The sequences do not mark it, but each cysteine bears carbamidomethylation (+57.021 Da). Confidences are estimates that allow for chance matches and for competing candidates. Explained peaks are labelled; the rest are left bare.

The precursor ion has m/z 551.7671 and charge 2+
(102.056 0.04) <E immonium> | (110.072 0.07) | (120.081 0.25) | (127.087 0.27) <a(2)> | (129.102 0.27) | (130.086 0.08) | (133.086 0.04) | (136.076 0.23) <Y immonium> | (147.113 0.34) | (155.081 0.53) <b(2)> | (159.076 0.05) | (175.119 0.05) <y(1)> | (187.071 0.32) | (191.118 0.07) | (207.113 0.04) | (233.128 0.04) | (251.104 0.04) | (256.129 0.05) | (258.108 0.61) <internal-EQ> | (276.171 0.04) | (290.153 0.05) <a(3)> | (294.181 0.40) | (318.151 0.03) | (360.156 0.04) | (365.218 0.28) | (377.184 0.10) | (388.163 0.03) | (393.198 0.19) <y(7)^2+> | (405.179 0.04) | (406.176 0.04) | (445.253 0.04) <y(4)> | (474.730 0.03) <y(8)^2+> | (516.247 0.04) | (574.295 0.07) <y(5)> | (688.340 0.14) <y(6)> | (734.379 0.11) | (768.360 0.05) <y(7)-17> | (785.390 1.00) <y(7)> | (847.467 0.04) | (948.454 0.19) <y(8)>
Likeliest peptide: GPYPNEQAAR (confidence 0.99)
Calculated monoisotopic mass: 1101.5203 Da | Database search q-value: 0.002 | Protein match: Cytochrome c1, heme protein, mitochondrial (CYT1, P07143) | Position in protein: 157-166 | Taxon: Saccharomyces cerevisiae | Measured neutral mass: 1101.520 Da | Cleavage: one end was not made by the enzyme | Order taken from the database: G1-P2, Q7-A9

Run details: Source organism: Saccharomyces cerevisiae. Sample conditions: material: mitochondria. Digest: trypsin. Instrument = Orbitrap Exploris 480.